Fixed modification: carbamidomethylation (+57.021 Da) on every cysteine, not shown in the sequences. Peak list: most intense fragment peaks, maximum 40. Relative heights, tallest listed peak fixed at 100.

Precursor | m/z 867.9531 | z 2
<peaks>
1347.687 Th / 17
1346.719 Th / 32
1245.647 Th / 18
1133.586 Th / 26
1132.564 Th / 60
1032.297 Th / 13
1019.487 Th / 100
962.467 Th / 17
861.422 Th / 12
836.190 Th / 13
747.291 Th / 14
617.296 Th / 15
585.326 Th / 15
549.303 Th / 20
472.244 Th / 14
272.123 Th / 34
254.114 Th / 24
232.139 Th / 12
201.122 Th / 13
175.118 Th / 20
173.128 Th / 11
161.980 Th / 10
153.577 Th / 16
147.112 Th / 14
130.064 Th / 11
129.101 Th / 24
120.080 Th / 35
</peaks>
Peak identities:
ion	m/z
internal TV-CO	173.128
y1	175.118
internal TV	201.122
y2	232.139
b3-H2O	272.123
b5-H2O	472.244
b6-H2O	585.326
y5	617.296
y7	861.422
y8	962.467
y9	1019.487
y10	1132.564
y11	1245.647
y12	1346.719
Call: STTVTLIGTMLEQQGR
Assignment confidence: confident
Molecular formula: C72H127N21O26S | Precursor mass error: -3.8 ppm | Bond coverage: 9 of 15 | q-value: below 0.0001 | Source protein: UDP-N-acetylmuramoylalanine--D-glutamate ligase (murD, A0A0K2G7V7) | Location: 126-141 | Taxon: Nitrospira moscoviensis | Precursor neutral mass: 1733.892 Da | Stretches of unproven order: S1-V4, M10-L11, E12-Q14

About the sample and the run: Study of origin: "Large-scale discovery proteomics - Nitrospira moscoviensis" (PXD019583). Source species: Nitrospira moscoviensis. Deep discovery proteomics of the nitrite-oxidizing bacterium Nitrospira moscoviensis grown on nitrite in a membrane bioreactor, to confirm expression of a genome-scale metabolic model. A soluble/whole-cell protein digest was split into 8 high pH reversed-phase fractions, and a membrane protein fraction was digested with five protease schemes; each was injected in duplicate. Experimental condition: run type: fraction series; strain: M-1; genome: NZ_CP011801.1; material: cells; medium: NOB mineral salts medium with nitrite; setting: membrane bioreactor, steady state; extract: soluble protein fraction, high pH reversed-phase fractionated; fraction: high pH fraction 8. Proteolytic enzyme: trypsin. Instrument = Q Exactive.